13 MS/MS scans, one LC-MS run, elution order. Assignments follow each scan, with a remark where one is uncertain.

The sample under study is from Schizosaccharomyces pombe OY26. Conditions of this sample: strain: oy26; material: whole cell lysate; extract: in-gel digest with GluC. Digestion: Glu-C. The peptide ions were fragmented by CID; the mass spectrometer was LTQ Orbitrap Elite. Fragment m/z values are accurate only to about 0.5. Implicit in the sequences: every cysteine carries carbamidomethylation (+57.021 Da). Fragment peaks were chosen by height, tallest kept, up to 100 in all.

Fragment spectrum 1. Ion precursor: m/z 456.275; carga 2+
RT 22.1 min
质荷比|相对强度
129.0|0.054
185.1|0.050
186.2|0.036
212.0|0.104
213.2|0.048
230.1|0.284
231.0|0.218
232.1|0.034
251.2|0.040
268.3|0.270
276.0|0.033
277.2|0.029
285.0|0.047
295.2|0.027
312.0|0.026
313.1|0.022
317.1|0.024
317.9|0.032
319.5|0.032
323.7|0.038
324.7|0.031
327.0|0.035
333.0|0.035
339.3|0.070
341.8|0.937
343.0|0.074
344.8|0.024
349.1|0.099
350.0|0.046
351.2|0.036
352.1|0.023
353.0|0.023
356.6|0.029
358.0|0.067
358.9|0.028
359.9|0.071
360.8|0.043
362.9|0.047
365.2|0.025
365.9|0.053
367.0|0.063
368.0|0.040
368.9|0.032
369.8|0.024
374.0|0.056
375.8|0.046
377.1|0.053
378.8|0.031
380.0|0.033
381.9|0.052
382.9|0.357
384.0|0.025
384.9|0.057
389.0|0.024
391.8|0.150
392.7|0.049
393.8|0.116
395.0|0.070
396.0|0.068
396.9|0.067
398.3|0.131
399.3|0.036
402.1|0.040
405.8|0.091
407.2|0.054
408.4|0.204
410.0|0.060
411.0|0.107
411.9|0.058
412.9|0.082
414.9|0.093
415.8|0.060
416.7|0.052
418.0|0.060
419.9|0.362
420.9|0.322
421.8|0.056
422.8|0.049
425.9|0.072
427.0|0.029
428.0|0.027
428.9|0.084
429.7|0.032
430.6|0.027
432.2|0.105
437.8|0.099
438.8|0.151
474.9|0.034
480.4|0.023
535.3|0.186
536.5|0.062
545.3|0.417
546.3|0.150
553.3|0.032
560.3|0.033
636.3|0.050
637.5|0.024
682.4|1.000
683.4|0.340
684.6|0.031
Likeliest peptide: TKHLRKE
P(correct): 95%
Could also be: n/a
Modifications: none
Identified fragments: 212.0: b2-H2O, 230.1: b2, 276.0: y2, 341.8: y5++, 349.1: b3-H2O, 382.9: b6++, 405.8: y6++, 432.2: y3, 545.3: y4, 546.3: y4 iso1, 636.3: b5, 682.4: y5, 683.4: y5 iso1

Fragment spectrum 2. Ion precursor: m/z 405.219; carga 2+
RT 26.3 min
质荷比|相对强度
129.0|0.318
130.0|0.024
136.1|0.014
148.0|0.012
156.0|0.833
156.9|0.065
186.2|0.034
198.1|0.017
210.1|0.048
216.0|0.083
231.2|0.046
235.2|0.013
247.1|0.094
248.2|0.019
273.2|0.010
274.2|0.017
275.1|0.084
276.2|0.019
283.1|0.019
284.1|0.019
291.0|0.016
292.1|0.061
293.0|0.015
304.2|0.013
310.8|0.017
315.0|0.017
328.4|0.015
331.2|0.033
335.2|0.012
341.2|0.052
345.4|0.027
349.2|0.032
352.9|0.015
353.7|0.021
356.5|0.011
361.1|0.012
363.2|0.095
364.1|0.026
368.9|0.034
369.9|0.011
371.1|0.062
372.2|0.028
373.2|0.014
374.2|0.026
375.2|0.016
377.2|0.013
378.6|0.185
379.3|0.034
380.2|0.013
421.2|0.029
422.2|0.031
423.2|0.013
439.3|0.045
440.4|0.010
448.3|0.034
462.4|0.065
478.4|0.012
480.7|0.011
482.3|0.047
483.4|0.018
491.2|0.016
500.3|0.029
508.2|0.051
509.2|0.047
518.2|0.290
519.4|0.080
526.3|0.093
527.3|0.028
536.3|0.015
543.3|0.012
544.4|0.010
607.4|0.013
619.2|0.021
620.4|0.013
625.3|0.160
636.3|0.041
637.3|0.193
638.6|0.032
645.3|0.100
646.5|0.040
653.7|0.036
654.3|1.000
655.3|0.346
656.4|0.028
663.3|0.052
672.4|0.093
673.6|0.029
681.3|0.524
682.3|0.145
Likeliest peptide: not identified

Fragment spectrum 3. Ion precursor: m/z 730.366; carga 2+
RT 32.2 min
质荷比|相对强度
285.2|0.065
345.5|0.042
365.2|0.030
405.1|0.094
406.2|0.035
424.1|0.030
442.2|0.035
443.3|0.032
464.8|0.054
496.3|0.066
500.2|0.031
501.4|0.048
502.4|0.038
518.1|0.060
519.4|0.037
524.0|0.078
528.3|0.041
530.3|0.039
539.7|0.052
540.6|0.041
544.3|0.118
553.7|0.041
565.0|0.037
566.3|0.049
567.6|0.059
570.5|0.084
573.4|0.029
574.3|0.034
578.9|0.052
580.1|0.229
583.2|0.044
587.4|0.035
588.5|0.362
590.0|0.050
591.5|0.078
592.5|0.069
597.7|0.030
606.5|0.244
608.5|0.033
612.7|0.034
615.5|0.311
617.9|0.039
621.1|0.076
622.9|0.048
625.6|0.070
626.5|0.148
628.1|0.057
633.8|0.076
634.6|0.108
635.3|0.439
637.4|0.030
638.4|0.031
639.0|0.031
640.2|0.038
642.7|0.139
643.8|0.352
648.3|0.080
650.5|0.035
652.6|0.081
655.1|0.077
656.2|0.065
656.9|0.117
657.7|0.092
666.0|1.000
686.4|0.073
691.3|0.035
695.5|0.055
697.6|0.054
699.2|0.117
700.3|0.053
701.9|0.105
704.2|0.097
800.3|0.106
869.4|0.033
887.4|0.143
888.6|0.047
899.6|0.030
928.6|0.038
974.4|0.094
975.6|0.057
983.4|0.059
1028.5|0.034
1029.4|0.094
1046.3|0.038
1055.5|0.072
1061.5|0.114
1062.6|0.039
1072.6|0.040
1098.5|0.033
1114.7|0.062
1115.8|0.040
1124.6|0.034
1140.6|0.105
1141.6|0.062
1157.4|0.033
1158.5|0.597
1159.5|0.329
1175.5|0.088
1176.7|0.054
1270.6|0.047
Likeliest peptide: GVQPSSSNAARRTE
P(correct): 99%
Could also be: n/a
Modifications: none
Identified fragments: 285.2: b3, 365.2: b4-NH3, 405.1: y3, 406.2: y3 iso1, 544.3: y4-NH3, 588.5: y11++, 606.5: b12++, 652.6: y12++, 656.9: b13++, 686.4: y6-NH3, 701.9: y13++, 800.3: y7-NH3 or a9, 887.4: y8-NH3, 888.6: y8-NH3 iso1, 974.4: y9-NH3, 1055.5: b11, 1061.5: y10-NH3, 1062.6: y10-NH3 iso1, 1158.5: y11-NH3, 1159.5: y11-NH3 iso1, 1175.5: y11

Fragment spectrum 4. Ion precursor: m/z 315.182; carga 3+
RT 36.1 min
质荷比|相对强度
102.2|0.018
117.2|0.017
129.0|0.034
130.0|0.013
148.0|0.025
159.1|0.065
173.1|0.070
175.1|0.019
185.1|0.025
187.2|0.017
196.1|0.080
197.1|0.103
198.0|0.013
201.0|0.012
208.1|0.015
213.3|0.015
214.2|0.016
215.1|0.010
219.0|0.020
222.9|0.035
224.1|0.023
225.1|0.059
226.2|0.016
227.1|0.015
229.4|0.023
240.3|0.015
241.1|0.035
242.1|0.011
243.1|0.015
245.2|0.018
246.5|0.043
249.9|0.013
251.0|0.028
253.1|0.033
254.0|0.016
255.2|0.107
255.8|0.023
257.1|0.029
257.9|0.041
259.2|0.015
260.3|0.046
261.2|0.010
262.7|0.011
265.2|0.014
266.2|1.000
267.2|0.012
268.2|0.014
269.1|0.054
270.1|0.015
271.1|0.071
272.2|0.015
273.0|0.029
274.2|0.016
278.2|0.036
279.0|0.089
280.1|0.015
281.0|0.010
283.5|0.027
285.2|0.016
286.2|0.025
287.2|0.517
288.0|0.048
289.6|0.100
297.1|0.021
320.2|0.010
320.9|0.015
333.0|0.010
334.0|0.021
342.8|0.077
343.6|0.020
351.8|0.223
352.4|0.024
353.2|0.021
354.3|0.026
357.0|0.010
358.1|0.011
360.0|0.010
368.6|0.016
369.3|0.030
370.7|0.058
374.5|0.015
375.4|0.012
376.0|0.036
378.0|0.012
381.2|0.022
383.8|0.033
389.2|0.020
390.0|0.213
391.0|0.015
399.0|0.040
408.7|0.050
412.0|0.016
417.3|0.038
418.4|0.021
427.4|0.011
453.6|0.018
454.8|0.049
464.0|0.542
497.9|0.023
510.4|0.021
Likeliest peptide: QIERLRE
P(correct): 95%
Could also be: n/a
Modifications: none
Identified fragments: 148.0: y1, 255.2: b4-H2O++, 266.2: b6+++, 287.2: y4++, 351.8: y5++, 417.3: y3

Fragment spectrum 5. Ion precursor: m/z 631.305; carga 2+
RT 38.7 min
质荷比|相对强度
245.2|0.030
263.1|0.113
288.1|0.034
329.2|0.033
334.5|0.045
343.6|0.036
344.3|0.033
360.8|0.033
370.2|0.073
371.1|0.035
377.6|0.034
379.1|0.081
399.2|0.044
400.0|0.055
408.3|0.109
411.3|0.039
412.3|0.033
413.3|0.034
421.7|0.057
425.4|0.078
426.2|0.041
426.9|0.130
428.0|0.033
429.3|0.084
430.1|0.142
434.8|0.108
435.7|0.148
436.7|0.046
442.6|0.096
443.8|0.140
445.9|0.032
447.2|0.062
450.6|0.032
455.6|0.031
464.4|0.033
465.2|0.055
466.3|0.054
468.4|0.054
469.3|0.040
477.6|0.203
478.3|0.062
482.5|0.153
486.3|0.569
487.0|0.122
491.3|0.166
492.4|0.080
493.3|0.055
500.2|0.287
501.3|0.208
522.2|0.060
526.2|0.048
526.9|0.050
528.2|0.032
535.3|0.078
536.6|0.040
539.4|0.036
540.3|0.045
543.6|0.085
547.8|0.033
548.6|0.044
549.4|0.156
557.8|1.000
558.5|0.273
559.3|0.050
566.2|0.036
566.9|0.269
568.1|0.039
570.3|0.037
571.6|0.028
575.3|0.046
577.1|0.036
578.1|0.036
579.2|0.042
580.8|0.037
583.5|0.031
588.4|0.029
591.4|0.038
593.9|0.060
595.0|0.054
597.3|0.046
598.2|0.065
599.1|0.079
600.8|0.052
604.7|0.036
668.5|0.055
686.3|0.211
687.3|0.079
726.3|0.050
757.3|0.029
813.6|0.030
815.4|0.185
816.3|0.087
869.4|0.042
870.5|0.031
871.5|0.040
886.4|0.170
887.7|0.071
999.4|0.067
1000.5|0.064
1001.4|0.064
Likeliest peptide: (ac)-SGSRKQEAIDE
P(correct): 98%
Could also be: n/a
Modifications: acetylation on the N-terminus
Identified fragments: 263.1: y2, 430.1: b4, 443.8: b8++, 447.2: y4, 500.2: b9++, 540.3: b5-H2O, 557.8: b10++ or y10-H2O++, 566.9: y10++, 686.3: b6 or y6-H2O, 815.4: b7, 816.3: b7 iso1, 869.4: b8-NH3, 886.4: b8, 999.4: b9

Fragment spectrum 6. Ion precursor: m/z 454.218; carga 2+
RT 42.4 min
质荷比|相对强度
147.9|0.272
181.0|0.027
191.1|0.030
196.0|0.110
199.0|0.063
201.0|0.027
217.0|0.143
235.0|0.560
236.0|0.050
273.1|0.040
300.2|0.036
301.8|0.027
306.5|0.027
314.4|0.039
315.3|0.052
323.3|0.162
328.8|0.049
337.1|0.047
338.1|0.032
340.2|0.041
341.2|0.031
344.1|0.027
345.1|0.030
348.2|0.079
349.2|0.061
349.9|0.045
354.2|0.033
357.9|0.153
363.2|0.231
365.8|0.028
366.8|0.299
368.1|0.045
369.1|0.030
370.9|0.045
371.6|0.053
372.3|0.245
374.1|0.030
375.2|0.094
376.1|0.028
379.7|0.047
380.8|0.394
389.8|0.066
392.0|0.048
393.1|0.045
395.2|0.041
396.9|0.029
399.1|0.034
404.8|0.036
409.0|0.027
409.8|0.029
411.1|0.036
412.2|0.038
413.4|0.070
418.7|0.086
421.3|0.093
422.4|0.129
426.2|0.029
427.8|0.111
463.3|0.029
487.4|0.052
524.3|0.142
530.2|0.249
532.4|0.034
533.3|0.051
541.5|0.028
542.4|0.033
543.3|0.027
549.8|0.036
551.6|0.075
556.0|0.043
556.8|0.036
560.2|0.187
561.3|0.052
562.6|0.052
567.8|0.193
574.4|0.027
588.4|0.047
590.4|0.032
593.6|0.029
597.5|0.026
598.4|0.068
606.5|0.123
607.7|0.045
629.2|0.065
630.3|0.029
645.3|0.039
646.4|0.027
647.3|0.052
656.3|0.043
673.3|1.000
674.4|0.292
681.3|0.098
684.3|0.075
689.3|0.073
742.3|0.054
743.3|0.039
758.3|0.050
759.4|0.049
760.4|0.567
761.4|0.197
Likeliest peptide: SMRANISE
P(correct): 95%
Could also be: n/a
Modifications: none
Identified fragments: 147.9: y1, 191.1: a2, 201.0: b2-H2O, 217.0: y2-H2O, 235.0: y2, 348.2: y3, 375.2: b3, 376.1: b3 iso1, 380.8: b7++, 560.2: b5, 561.3: b5 iso1, 656.3: b6-NH3, 673.3: b6, 674.4: b6 iso1, 689.3: y6, 742.3: b7-H2O, 760.4: b7, 761.4: b7 iso1

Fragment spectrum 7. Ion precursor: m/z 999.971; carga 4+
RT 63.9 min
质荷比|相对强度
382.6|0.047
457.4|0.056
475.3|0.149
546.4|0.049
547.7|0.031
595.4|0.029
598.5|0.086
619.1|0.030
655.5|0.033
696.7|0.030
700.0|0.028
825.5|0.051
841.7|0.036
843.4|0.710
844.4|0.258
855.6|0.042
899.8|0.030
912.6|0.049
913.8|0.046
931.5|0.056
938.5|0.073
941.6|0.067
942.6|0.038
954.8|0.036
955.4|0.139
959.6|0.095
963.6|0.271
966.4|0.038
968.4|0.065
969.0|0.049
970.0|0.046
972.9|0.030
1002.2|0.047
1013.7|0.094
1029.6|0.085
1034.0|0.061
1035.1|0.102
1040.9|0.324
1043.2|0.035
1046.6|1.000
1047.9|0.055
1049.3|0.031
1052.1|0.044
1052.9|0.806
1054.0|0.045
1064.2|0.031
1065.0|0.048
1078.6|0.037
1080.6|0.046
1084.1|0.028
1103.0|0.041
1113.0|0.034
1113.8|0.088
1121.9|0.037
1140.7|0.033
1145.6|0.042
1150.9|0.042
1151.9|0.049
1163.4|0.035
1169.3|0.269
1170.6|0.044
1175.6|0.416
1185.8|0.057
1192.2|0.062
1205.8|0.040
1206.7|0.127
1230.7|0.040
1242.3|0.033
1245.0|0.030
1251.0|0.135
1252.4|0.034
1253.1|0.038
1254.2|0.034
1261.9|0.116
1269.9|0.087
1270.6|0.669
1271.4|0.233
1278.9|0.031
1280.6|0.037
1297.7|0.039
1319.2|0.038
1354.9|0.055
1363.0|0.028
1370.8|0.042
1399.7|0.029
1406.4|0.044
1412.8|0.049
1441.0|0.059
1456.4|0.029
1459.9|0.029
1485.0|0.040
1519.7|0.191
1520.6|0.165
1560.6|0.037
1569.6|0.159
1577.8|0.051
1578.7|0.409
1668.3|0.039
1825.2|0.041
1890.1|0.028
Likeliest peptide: no reliable match

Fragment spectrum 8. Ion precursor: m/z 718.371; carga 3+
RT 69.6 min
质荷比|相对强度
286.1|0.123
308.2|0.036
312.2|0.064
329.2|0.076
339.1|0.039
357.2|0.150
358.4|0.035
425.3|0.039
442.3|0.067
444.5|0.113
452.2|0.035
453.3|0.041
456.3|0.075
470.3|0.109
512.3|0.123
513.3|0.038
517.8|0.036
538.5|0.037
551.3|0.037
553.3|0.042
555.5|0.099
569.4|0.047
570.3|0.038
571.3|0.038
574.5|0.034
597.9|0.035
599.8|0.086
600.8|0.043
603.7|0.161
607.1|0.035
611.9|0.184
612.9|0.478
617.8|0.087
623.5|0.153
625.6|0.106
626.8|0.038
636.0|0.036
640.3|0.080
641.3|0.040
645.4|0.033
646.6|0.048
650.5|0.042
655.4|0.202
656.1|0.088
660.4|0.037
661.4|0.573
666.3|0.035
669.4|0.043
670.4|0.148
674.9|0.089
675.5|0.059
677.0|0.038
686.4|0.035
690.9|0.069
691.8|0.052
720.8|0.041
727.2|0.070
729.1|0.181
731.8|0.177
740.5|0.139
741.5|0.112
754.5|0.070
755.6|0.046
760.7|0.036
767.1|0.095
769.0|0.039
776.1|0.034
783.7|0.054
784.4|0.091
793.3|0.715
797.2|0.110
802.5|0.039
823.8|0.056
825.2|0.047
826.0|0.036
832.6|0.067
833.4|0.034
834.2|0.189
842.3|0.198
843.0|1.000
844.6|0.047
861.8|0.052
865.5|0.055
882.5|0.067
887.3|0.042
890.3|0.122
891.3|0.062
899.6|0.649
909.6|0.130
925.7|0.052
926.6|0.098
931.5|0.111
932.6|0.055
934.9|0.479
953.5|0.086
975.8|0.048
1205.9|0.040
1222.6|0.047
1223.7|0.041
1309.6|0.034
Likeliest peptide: no reliable match

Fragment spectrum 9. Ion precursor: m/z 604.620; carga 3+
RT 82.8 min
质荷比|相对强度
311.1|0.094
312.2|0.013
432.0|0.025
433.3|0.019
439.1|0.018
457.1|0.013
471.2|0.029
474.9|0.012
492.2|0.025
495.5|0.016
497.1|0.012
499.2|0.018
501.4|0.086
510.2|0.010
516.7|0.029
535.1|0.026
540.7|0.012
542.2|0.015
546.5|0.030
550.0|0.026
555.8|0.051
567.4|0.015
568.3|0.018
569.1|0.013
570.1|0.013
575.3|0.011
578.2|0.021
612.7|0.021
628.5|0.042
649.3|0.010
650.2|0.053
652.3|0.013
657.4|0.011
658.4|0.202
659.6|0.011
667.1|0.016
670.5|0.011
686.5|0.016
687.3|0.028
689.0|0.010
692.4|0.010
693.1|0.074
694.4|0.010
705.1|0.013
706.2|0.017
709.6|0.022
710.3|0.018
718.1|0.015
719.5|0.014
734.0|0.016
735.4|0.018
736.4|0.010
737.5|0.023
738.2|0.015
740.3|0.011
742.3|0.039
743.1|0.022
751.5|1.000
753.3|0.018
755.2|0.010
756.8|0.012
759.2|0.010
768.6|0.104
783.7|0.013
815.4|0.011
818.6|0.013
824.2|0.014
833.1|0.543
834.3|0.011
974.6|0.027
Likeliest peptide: DMKKPQVGIASCWYE
P(correct): 95%
Could also be: n/a
Modifications: only the fixed ones
Identified fragments: 311.1: y2, 501.4: b13+++, 535.1: b10++, 658.4: b12++, 751.5: b13++, 833.1: b14++

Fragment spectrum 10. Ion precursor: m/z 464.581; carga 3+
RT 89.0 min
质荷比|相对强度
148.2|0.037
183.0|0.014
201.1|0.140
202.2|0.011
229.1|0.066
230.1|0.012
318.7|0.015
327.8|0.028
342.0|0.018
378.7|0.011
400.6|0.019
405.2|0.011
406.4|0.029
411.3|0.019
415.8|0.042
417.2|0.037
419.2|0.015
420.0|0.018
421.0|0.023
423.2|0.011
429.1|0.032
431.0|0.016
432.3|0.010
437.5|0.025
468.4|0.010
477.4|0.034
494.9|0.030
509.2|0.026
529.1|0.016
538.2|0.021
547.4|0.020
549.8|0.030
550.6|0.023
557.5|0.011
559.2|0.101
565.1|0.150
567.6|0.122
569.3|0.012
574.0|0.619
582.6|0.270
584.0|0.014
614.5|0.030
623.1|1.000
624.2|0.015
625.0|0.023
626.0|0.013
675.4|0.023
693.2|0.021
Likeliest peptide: DLARLLRDYQE
P(correct): 95%
Could also be: n/a
Modifications: none
Identified fragments: 148.2: y1, 201.1: a2, 229.1: b2, 477.4: b8++, 559.2: b9++, 582.6: y9++, 623.1: b10++

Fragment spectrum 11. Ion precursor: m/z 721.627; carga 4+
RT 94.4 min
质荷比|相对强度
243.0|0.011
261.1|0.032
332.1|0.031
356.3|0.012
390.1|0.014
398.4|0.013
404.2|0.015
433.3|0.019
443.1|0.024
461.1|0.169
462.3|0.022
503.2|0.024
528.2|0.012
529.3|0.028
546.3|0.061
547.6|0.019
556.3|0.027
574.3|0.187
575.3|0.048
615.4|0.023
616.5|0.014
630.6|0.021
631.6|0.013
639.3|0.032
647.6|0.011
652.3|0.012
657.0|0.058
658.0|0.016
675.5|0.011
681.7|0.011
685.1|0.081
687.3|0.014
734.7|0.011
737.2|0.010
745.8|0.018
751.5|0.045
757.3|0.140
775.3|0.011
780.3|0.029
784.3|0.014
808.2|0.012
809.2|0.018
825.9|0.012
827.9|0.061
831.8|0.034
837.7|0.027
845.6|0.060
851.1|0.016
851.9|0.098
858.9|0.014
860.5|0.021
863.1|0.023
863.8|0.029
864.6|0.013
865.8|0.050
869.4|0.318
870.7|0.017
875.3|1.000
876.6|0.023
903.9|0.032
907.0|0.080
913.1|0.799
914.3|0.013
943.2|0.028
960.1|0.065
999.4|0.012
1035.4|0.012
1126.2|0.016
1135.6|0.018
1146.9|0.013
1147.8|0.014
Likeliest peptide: SGAGTLISRGFVINKHDSLDSIPDAALE
P(correct): 90%
Could also be: n/a
Modifications: none
Identified fragments: 261.1: y2, 332.1: y3, 574.3: b12++ or y16-H2O+++, 615.4: y6, 630.6: b13++, 757.3: b22+++, 837.7: y23+++, 851.9: b25+++, 860.5: y16-H2O++, 869.4: y16++, 875.3: b26+++, 907.0: b27-H2O+++, 913.1: b27+++

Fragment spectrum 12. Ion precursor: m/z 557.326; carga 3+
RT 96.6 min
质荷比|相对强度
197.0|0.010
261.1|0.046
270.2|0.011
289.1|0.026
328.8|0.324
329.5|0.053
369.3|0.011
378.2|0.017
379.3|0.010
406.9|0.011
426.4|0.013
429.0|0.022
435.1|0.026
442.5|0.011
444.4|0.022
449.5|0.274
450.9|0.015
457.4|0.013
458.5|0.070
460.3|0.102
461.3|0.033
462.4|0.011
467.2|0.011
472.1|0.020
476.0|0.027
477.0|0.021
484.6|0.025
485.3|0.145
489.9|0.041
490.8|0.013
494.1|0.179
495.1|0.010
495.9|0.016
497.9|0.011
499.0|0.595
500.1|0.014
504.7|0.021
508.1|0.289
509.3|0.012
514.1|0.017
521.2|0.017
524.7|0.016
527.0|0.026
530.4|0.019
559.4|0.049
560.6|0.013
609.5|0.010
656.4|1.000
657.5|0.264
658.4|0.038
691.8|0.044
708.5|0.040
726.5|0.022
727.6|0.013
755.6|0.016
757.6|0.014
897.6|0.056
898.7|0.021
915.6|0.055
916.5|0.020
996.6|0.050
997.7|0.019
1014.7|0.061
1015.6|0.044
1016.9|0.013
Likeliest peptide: no reliable match

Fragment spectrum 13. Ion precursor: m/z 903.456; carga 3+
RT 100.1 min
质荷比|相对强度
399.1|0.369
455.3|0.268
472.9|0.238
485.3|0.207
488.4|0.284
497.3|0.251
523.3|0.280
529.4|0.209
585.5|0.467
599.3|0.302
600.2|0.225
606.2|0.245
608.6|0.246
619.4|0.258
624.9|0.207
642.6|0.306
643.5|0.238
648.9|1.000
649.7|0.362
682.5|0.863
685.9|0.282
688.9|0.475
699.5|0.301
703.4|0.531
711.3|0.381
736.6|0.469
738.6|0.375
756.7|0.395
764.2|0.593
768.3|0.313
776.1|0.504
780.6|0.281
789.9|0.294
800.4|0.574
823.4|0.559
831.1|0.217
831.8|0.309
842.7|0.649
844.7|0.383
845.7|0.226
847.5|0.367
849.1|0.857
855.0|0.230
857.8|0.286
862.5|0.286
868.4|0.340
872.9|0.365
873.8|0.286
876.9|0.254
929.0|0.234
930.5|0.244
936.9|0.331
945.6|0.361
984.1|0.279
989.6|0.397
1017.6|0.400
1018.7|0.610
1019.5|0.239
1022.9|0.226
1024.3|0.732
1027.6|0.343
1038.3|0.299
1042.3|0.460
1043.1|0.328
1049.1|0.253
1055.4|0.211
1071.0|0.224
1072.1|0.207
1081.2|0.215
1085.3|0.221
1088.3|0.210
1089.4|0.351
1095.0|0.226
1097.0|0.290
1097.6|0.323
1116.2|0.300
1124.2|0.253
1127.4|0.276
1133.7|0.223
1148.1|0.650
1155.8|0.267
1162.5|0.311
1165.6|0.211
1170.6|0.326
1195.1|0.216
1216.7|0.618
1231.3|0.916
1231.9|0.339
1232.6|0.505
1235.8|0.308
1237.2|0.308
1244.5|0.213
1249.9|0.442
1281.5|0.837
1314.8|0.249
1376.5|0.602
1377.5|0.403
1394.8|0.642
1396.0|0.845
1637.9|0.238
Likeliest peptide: none found